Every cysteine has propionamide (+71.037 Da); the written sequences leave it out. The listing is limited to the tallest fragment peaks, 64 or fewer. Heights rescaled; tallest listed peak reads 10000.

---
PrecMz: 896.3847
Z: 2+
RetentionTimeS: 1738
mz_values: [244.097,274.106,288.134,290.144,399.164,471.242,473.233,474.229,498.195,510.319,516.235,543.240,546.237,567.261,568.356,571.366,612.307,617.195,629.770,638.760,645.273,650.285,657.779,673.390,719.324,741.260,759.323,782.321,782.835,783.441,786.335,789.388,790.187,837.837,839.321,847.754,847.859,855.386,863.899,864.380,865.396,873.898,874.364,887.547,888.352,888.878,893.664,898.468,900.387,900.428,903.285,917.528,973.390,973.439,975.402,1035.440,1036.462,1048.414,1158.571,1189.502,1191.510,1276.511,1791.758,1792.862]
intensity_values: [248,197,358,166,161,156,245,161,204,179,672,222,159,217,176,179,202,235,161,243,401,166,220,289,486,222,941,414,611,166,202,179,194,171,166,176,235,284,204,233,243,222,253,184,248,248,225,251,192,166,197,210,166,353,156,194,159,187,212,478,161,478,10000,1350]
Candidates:
#1 VEWTSDTVDNEHM[Oxidation]GR, probability 99%
PTMs: oxidation on M13; Molecular formula: C73H110N22O29S; Monoisotopic mass: 1790.7530 Da; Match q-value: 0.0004; Observed mass: 1790.755 Da; Order not fixed by the main ion series: V1-E2, W3-T4, D6-V8, H12-R15
Peaks accounted for: 516.235 = y4 | 645.273 = y5 | 759.323 = y6 | 874.364 = y7 | 1189.502 = y10 | 638.760 = y11 2+ | 782.321 = y13 2+ | 1276.511 = b11 | 629.770 = y11-H2O 2+ | 837.837 = y14-H2O 2+ | 900.428 = b8-H2O | 864.380 = precursor-CH4SO 2+ | 1791.758 = precursor

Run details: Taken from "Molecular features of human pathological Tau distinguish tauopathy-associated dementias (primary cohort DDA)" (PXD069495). Organism of origin: Homo sapiens. Sample conditions: material: cerebral cortex; clinical group: chronic traumatic encephalopathy; extract: sarkosyl-insoluble fraction. Protease: trypsin. Instrument: timsTOF Pro.